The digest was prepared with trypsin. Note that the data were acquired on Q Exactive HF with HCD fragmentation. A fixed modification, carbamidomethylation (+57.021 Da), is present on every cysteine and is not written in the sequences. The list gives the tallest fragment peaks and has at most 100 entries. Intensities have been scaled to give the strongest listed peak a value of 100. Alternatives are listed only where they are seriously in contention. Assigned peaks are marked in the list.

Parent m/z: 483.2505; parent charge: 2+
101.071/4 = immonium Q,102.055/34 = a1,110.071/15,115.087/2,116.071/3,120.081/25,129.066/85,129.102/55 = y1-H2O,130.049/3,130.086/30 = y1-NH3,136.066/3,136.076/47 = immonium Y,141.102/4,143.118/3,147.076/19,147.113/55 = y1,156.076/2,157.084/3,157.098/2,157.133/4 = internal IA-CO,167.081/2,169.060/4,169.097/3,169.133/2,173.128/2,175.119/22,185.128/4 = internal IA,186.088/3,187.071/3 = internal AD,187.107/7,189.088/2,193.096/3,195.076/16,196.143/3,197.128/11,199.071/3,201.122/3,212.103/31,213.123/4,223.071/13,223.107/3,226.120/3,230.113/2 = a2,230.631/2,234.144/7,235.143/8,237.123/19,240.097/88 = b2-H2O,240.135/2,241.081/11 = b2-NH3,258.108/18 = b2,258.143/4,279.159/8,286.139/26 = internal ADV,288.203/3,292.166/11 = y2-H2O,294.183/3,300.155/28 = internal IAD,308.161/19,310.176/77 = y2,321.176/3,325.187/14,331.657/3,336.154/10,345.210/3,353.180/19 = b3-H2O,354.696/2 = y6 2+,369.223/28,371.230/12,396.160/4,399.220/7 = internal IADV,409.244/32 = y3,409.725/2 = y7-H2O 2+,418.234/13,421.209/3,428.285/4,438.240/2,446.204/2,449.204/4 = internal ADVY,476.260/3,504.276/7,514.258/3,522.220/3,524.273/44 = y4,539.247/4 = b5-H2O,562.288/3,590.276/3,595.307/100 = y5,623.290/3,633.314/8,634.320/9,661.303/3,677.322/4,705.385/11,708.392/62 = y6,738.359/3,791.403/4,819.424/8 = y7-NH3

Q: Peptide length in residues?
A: It has 8 residues.

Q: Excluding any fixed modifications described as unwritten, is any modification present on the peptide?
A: No, none.

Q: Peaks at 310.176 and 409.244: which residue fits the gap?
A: Gap 99.068: valine (V), residue mass 99.068.

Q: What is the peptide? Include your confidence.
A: EQIADVYK
P(correct): 99%

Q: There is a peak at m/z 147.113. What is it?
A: Peak at m/z 147.113, assigned y1: the last residue (K), charge 1+.

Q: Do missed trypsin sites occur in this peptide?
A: None were missed.

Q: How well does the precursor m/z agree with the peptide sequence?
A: The error is -0.1 ppm, given a calculated m/z of 483.2506.